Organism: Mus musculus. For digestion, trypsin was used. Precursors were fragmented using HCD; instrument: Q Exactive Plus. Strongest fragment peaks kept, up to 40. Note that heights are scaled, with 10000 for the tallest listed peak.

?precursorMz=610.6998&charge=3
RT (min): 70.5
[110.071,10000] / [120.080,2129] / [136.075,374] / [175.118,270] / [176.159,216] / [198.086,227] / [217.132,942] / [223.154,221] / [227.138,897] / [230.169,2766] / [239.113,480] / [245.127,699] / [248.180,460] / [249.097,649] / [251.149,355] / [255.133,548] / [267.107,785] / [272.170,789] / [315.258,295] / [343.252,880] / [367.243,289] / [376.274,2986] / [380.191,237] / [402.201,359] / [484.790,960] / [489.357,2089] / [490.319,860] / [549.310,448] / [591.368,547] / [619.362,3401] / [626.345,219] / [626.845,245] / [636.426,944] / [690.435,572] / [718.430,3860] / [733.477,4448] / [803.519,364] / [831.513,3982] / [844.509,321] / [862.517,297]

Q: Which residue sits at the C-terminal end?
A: Lysine, written K.

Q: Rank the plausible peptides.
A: (+229.16)-LFEVLHEPFLK(+229.16), 99%

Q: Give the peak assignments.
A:
110.071  immonium H
120.080  immonium F
217.132  PF-CO internal
223.154  LH-CO internal
230.169  whole tag
239.113  HE-CO internal
245.127  PF internal
249.097  HE-H2O internal
251.149  LH internal
267.107  HE internal
315.258  a1
343.252  b1
367.243  y4++
376.274  y1
380.191  LHE internal
484.790  b6++
489.357  y2
490.319  b2
549.310  b7++
591.368  a3
619.362  b3
636.426  y3
690.435  a4
718.430  b4
733.477  y4
803.519  a5
831.513  b5
844.509  y5-H2O
862.517  y5

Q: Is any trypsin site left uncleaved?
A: No missed sites.

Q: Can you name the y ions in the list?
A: y1, y2, y3, y4 and y5.

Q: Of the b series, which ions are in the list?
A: b1, b2, b3, b4, b5, b6 and b7.